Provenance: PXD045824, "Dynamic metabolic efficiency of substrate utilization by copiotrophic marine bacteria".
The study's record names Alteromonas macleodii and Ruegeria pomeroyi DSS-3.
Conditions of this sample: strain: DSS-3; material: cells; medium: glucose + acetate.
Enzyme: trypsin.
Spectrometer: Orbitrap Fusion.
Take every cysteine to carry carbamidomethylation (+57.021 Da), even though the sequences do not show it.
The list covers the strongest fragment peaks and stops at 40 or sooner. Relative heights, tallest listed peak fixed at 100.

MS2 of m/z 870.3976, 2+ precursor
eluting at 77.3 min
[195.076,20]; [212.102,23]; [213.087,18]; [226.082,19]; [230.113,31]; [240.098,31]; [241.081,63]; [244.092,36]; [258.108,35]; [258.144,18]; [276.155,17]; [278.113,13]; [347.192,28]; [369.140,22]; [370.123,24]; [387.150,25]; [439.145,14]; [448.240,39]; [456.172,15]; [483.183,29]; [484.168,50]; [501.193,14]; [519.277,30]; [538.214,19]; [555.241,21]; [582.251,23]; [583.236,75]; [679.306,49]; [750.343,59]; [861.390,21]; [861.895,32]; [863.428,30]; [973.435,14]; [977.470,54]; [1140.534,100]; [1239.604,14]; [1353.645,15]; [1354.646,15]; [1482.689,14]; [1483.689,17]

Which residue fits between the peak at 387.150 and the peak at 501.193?
Delta = 114.043; match: asparagine (N) (residue mass 114.043).

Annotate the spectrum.
ion	m/z
y2+ +EK	276.16
y3+ +A	347.19
y4+ +T	448.24
y5+ +A	519.28
y6+ +C	679.31
y7+ +A	750.34
y8+ +L	863.43
y9+ +N	977.47
y10+ +Y	1140.53
y11+ +V	1239.60
y12+ +N	1353.65
y13+ +E	1482.69
b2+ +QE	258.11
b3+ +E	387.15
b4+ +N	501.19
y2-H2O+	258.14
b2-H2O+	240.10
b2-NH3+	241.08
b3-H2O+	369.14
b3-NH3+	370.12
b4-H2O+	483.18
b4-NH3+	484.17
b5-H2O+	582.25
b5-NH3+	583.24
a2+	230.11
precursor-H2O++	861.39
internal EN-H2O	226.08
internal EN	244.09
internal YN	278.11
precursor-H2O++ M+1	861.90
y12+ M+1	1354.65
y13+ M+1	1483.69

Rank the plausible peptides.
{"QEENVYNLACATAEK": "99%"}